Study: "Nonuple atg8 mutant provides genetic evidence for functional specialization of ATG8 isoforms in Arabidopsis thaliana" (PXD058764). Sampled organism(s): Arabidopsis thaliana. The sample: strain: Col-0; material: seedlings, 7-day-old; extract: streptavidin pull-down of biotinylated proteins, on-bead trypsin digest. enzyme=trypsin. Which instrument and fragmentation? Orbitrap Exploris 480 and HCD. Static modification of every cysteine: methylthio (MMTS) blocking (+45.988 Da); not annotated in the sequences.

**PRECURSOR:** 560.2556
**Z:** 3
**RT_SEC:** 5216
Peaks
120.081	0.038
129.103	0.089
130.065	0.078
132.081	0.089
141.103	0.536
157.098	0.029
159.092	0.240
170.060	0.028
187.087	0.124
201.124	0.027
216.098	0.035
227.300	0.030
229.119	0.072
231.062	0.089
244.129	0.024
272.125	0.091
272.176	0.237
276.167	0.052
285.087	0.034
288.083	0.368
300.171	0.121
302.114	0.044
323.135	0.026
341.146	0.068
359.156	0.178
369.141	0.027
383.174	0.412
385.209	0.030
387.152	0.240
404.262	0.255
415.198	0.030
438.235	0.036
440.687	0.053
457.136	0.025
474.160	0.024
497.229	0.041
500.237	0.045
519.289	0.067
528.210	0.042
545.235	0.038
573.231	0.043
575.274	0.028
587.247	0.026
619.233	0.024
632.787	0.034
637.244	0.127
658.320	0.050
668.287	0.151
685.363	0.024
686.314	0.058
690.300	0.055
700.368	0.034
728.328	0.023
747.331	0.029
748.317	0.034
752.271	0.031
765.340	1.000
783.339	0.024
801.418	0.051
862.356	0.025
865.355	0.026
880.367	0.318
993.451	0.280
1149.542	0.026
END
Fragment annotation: 129.103 = y1-H2O | 157.098 = internal GV | 159.092 = immonium W | 201.124 = internal ID-CO | 229.119 = internal ID | 231.062 = internal DD | 272.125 = internal DGV | 272.176 = a2 | 288.083 = internal DDG | 300.171 = b2 | 302.114 = internal WD | 383.174 = y6++ | 385.209 = internal DGVI | 387.152 = internal DDGV | 404.262 = y3 | 415.198 = b3 | 440.687 = y7++ | 474.160 = internal WDDG | 497.229 = y8++ | 519.289 = y4 | 575.274 = y10++ | 587.247 = b5 | 619.233 = internal PCDTR | 632.787 = y11++ | 658.320 = a6 | 668.287 = y5 | 686.314 = b6 | 690.300 = y12++ | 747.331 = y6-H2O | 748.317 = y6-NH3 | 765.340 = y6 | 783.339 = y13++ | 862.356 = y7-H2O | 880.367 = y7 | 993.451 = y8 | 1149.542 = y10
Peptide call: LWDDGVIDPCDTRK
Match confidence: 0.99
Molecular formula: C71H111N19O24S2 | Theoretical neutral mass: 1677.7491 Da | Cleavages seen: 11 of 13 | Precursor neutral mass: 1677.745 Da | Order not shown by the fragments: T12-K14